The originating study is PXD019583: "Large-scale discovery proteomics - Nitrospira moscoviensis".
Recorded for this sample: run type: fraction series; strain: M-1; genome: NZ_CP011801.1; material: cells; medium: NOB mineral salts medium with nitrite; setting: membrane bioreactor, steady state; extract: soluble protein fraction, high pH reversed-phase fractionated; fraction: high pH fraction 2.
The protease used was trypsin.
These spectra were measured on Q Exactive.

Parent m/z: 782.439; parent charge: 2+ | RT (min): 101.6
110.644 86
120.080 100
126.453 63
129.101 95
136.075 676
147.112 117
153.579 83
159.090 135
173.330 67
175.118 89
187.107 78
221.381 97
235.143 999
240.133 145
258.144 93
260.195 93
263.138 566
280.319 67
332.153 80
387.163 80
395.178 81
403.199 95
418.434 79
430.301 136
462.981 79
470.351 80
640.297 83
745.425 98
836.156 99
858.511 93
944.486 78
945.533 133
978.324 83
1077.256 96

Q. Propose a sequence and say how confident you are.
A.
#1 VYVSAVSLWEAVIK	secure

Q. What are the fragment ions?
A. {"y1-H2O": 129.10, "imm Y": 136.08, "y1": 147.11, "imm W": 159.09, "internal VS": 187.11, "a2": 235.14, "internal VSA-H2O": 240.13, "internal VSA": 258.14, "y2": 260.20, "b2": 263.14, "internal WEA": 387.16, "y4": 430.30, "y6": 745.43, "y7": 858.51, "y8": 945.53}

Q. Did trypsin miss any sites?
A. Missed sites: 0.